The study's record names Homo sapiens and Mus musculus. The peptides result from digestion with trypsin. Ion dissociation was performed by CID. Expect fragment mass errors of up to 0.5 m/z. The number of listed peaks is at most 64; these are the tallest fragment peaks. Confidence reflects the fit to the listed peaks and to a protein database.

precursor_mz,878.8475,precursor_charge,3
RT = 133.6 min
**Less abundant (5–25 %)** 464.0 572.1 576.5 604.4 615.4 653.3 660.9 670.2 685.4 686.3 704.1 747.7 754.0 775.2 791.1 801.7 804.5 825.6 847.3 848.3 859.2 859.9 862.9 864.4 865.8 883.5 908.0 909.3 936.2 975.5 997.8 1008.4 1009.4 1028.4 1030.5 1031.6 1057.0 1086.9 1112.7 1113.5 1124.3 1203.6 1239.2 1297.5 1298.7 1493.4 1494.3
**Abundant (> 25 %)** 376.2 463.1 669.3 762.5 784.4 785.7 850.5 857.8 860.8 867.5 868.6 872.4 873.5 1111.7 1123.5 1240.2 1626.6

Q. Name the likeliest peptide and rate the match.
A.
1. (tmt)-TLQLVVLDADTINHPAQLSK(tmt) (confidence 0.99)

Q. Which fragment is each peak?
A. 376.2 -> y1; 463.1 -> y2; 572.1 -> b3; 576.5 -> y3; 669.3 -> y10(2+); 685.4 -> b4; 686.3 -> b4+i; 704.1 -> y4; 762.5 -> y12(2+); 775.2 -> y5; 784.4 -> b5; 804.5 -> b13-H2O(2+); 867.5 -> y14-H2O(2+); 872.4 -> y6; 873.5 -> y6+i; 883.5 -> b6; 975.5 -> y16(2+); 1009.4 -> y7; 1030.5 -> b17(2+); 1086.9 -> b18(2+) or y18-H2O(2+); 1111.7 -> b8; 1112.7 -> b8+i; 1123.5 -> y8; 1124.3 -> y8+i; 1297.5 -> b10; 1298.7 -> b10+i

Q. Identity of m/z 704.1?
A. m/z 704.1 is due to y4, that is, the last 4 residues (QLSK), charge 1+.

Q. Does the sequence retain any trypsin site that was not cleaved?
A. No, none.